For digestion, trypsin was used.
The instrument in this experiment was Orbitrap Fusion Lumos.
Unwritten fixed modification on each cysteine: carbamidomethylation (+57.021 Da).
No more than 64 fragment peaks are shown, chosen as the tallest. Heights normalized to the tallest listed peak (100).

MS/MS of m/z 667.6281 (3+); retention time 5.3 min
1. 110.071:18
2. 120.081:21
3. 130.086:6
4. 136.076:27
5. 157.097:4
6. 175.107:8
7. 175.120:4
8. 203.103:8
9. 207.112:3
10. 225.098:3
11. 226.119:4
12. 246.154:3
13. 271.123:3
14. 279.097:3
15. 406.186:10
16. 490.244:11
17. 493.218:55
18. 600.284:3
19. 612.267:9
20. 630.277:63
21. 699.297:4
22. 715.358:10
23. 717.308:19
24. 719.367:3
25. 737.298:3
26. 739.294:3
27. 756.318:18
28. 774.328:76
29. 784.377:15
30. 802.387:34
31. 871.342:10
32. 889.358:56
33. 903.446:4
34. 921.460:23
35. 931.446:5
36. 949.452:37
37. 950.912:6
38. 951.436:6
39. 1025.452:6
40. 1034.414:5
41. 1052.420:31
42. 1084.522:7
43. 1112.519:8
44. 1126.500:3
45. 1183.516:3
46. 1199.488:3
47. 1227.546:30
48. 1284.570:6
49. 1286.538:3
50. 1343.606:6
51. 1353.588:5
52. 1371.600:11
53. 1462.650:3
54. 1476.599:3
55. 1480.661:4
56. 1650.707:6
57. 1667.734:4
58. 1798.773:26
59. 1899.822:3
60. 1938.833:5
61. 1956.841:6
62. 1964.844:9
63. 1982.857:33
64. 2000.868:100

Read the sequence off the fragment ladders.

The precursor's neutral mass is 1999.862 Da, given m/z 667.6281 and charge 3+.

Here is the y series, read from the C-terminus and starting from water plus a proton (19.018):
y1 175.120: +156.102 = R
y2 246.154: +71.034 = A
y3 406.186: +160.032 = C(+57.02)
y4 493.218: +87.032 = S
y5 630.277: +137.059 = H
y6 717.308: +87.031 = S
y7 774.328: +57.020 = G
y8 889.358: +115.030 = D
y9 1052.420: +163.062 = Y
y10 1199.488: +147.068 = F
y ion 1667.734: +468.246 = unidentified residues
y ion 1798.773: +131.039 = M
y ion 1899.822: +101.049 = T
Last y ion to MH+: 101.05 = T

b ions: N-terminus first, starting mass one proton (1.007):
b2 203.103: +202.096 = a mass that would fit A + M, or T + T
b4 490.244: +287.141 = a mass that would fit M + R, or T + W
b6 715.358: +225.114 = a mass that would fit P + Q
b7 802.387: +87.029 = S
b8 949.452: +147.065 = F
b9 1112.519: +163.067 = Y
b10 1227.546: +115.027 = D
b11 1284.570: +57.024 = G
b12 1371.600: +87.030 = S

Across the two ladders, b 490.244 to the complement of y 1667.734: 156.10 = R

Result: TTMR(225.114 Da)SFYDGSHSCAR, incomplete where a mass is shown.

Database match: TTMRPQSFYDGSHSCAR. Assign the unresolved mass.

PQ weighs 225.111, for the gap of 225.114.
Its calculated mass is 1999.863 Da, and the precursor gives 1999.862.

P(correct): 0.99
Fragment matches: 175.120: y1 +R, 246.154: y2 +A, 406.186: y3 +C, 493.218: y4 +S, 630.277: y5 +H, 717.308: y6 +S, 774.328: y7 +G, 889.358: y8 +D, 1052.420: y9 +Y, 1199.488: y10 +F, 756.318: y13++ +PQS, 1667.734: y14 +R, 1798.773: y15 +M, 1899.822: y16 +T, 203.103: b2 +TT, 490.244: b4 +MR, 715.358: b6 +PQ, 802.387: b7 +S, 949.452: b8 +F, 1112.519: b9 +Y, 1227.546: b10 +D, 1284.570: b11 +G, 1371.600: b12 +S, 612.267: y5-H2O, 699.297: y6-H2O, 871.342: y8-H2O, 1034.414: y9-H2O, 1650.707: y14-NH3, 784.377: b7-H2O, 931.446: b8-H2O, 1353.588: b12-H2O, 175.107: a2, 921.460: a8, 1084.522: a9, 1343.606: a12, 2000.868: precursor, 225.098: internal SH, 226.119: internal PQ, 279.097: internal YD, 110.071: imm. H, 120.081: imm. F, 136.076: imm. Y